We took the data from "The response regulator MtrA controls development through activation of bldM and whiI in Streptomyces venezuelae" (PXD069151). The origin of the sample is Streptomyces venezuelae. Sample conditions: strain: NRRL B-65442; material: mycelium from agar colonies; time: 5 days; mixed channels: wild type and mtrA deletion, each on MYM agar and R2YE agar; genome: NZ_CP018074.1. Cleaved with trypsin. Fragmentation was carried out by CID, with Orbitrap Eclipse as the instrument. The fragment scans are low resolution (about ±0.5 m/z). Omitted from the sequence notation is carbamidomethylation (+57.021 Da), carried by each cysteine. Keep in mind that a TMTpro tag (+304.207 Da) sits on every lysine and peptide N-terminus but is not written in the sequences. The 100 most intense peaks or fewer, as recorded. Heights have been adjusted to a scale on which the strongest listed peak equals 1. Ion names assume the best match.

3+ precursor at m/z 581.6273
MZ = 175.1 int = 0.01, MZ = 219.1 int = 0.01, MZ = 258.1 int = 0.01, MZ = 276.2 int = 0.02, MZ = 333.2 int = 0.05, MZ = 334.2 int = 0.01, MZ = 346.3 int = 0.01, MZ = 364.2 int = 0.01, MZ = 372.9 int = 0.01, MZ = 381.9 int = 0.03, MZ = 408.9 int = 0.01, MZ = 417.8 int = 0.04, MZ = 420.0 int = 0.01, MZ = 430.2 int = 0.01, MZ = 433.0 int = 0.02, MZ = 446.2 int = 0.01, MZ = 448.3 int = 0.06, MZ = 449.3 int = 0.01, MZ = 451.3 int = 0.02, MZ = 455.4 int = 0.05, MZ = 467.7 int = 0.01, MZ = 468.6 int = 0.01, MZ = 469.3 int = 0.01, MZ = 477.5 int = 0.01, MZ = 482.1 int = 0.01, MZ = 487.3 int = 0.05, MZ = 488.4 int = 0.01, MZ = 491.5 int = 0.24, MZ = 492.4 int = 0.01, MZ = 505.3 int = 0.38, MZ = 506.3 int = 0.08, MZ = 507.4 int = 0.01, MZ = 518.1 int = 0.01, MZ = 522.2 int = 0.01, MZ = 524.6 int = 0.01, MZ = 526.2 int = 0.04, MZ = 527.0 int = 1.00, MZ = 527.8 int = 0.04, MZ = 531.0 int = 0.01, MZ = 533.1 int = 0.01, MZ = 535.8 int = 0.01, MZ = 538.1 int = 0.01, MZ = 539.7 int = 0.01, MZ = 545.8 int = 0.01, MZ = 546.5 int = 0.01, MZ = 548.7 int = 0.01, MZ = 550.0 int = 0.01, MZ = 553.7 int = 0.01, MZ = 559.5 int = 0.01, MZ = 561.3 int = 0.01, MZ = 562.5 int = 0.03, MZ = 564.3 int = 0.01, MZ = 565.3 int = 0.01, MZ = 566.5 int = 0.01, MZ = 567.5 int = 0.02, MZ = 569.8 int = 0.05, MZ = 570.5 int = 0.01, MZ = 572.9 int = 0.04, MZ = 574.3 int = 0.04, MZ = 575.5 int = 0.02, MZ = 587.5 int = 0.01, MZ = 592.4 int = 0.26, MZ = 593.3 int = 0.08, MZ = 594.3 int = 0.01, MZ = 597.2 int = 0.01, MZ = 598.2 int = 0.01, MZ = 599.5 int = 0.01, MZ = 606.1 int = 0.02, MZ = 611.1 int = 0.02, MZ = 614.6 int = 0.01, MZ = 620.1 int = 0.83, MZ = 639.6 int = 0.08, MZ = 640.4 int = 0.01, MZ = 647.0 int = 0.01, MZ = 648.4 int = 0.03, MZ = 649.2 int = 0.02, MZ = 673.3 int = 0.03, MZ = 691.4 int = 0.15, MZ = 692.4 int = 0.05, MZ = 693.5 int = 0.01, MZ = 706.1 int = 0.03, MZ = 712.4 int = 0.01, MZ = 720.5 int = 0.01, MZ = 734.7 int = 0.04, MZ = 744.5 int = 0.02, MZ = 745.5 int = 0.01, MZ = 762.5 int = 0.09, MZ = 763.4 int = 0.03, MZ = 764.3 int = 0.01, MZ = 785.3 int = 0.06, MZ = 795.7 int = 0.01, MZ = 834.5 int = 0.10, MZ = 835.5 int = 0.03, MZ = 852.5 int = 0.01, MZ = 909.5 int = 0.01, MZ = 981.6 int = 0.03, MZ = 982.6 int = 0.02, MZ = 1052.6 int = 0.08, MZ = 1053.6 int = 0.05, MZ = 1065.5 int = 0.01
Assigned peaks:
- y_3 +GTR, 333.2
- y_4 +D, 448.3
- y_5 +G, 505.3
- y_6 +S, 592.4
- y_7 +V, 691.4
- y_8 +A, 762.5
- y_8++, 381.9
- y_9++ +F, 455.4
- y_11++ +DW, 606.1
- b_3 +DLD, 648.4
- b_4 +W, 834.5
- b_5 +F, 981.6
- b_5++, 491.5
- b_6 +A, 1052.6
- b_6++, 527.0
- b_8++ +VS, 620.1
- b_10++ +GD, 706.1
- y_5-H2O, 487.3
- y_6-H2O, 574.3
- b_7-H2O++, 567.5
- b_8-H2O++, 611.1
- b_9-H2O++, 639.6
- y_4 13C, 449.3
- y_5-H2O 13C, 488.4
- y_5 13C, 506.3
- y_6-H2O 13C, 575.5
- y_6 13C, 593.3
- y_7 13C, 692.4
- y_8 13C, 763.4
- b_4 13C, 835.5
- b_5 13C, 982.6
- b_6 13C, 1053.6
Rank 1: DLDWFAVSGDGTR (99%)
Modified residues: only the fixed ones
Elemental formula: C71[13C]7H116N18[15N]2O25
Calculated monoisotopic mass: 1741.8596 Da
Backbone bonds with an ion: 9 of 12
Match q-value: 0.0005
Residues the ladder does not order: D1-L2, G11-R13